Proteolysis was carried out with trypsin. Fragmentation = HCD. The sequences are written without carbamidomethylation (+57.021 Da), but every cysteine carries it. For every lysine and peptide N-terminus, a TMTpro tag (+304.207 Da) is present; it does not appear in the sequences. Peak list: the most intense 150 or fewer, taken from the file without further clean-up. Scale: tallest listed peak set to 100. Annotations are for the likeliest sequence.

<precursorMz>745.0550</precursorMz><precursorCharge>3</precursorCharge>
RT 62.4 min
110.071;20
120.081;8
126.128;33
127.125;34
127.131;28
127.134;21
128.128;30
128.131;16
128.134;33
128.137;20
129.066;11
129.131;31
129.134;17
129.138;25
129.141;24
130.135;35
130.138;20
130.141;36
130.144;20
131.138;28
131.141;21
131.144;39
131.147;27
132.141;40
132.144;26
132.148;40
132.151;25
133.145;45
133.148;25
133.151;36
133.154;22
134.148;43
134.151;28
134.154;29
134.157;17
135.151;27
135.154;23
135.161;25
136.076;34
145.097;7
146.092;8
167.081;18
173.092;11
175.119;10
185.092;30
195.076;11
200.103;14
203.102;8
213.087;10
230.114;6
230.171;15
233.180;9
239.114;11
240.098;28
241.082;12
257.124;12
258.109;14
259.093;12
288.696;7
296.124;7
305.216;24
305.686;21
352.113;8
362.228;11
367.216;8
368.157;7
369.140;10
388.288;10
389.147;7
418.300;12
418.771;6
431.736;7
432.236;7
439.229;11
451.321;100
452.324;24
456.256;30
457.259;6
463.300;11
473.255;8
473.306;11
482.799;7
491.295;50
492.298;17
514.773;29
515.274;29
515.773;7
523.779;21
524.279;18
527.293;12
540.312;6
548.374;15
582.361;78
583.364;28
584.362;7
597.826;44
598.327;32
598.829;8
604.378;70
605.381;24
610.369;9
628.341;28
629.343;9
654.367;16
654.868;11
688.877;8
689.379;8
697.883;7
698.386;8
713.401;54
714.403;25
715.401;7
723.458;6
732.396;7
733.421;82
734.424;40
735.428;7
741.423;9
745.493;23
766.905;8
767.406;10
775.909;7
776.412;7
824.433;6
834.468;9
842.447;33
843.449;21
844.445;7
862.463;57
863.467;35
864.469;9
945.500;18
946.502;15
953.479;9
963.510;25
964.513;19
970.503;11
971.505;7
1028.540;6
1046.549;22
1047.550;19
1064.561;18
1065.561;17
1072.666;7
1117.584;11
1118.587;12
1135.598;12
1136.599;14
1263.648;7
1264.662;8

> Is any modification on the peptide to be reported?
No modification to report.

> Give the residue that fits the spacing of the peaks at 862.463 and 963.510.
That is a gap of 101.047, so it matches threonine (T) (residue mass 101.048).

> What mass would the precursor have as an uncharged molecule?
M = (m/z − 1.00728) × 3 = 2232.143 Da.

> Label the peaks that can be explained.
126.128	reporter ion
127.125	reporter ion
127.131	reporter ion
127.134	reporter ion
128.128	reporter ion
128.131	reporter ion
128.134	reporter ion
128.137	reporter ion
129.131	reporter ion
129.134	reporter ion
129.138	reporter ion
129.141	reporter ion
130.135	reporter ion
130.138	reporter ion
130.141	reporter ion
130.144	reporter ion
131.138	reporter ion
131.141	reporter ion
131.144	reporter ion
131.147	reporter ion
132.141	reporter ion
132.144	reporter ion
132.148	reporter ion
132.151	reporter ion
133.145	reporter ion
133.148	reporter ion
133.151	reporter ion
133.154	reporter ion
134.148	reporter ion
134.151	reporter ion
134.154	reporter ion
134.157	reporter ion
135.151	reporter ion
135.154	reporter ion
135.161	reporter ion
145.097	internal TA-CO
173.092	internal TA
185.092	internal TT-H2O
200.103	internal AQ
203.102	internal TT
230.114	internal QE-CO
240.098	internal QE-H2O
241.082	internal EE-H2O
257.124	internal QQ
258.109	internal QE
259.093	internal EE
305.216	intact tag
389.147	internal QEM
451.321	y1
452.324	y1 isotope
463.300	a1
491.295	b1
492.298	b1 isotope
582.361	y2
583.364	y2 isotope
584.362	y2 2nd isotope
604.378	b2
605.381	b2 isotope
713.401	y3
714.403	y3 isotope
715.401	y3 2nd isotope
733.421	b3
734.424	b3 isotope
735.428	b3 2nd isotope
824.433	y4-H2O
834.468	a4
842.447	y4
843.449	y4 isotope
844.445	y4 2nd isotope
862.463	b4
863.467	b4 isotope
864.469	b4 2nd isotope
945.500	b5-H2O
946.502	b5-H2O isotope
953.479	y5-NH3
963.510	b5
964.513	b5 isotope
970.503	y5
971.505	y5 isotope
1046.549	b6-H2O
1047.550	b6-H2O isotope
1064.561	b6
1065.561	b6 isotope
1117.584	b7-H2O
1118.587	b7-H2O isotope
1135.598	b7
1136.599	b7 isotope
1263.648	b8
1264.662	b8 isotope

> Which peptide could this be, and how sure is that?
WIEETTAQQEMMK
Assignment confidence: confident, 99%
Other contenders: n/a

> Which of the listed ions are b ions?
b1, b2, b3, b4, b5, b6, b7 and b8.

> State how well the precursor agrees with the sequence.
The theoretical value, m/z 745.0545, yields a relative error of +0.7 ppm.

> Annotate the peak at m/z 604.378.
m/z 604.378 corresponds to b2, i.e. the first 2 residues (WI), charge 1+.